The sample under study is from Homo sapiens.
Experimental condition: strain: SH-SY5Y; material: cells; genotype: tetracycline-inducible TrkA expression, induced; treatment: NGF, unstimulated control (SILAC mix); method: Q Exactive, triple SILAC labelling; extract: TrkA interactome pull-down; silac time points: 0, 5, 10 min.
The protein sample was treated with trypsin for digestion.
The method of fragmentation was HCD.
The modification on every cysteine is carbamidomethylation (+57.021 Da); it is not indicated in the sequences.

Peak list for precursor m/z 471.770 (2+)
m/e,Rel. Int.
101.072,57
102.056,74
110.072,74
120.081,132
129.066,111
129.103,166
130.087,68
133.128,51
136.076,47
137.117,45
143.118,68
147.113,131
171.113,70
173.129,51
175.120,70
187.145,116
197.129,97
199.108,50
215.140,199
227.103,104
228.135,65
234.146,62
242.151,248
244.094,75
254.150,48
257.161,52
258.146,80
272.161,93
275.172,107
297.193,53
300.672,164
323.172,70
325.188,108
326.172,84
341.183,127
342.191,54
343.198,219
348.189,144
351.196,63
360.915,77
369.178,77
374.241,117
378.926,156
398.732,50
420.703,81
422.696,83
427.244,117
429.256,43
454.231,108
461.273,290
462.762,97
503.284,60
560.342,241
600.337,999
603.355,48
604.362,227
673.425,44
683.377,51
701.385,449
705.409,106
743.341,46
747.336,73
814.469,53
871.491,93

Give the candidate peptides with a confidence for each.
{"AGLTPEVQK": "firm, 99%"}

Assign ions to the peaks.
101.072 (a2) | 102.056 (immonium E) | 129.066 (b2) | 129.103 (y1-H2O) | 130.087 (y1-NH3) | 143.118 (internal GL-CO) | 147.113 (y1) | 171.113 (internal GL) | 187.145 (internal LT-CO) | 197.129 (internal LT-H2O) | 199.108 (internal TP) | 215.140 (internal LT) | 227.103 (internal PE) | 228.135 (internal VQ) | 242.151 (b3) | 254.150 (internal GLT-H2O) | 257.161 (y2-H2O) | 258.146 (y2-NH3) | 272.161 (internal GLT) | 275.172 (y2) | 300.672 (y5++) | 325.188 (b4-H2O) | 326.172 (internal PEV) | 342.191 (y6-H2O++) | 343.198 (b4) | 351.196 (y6++) | 374.241 (y3) | 398.732 (y7-H2O++) | 427.244 (y8-H2O++) | 454.231 (internal PEVQ) | 462.762 (precursor-H2O++) | 503.284 (y4) | 600.337 (y5) | 683.377 (y6-H2O) | 701.385 (y6) | 814.469 (y7) | 871.491 (y8)

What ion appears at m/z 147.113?
m/z: 147.113 | Ion: y1 | Description: the last residue (K), charge 1+

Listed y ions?
y1, y2, y3, y4, y5, y6, y7 and y8.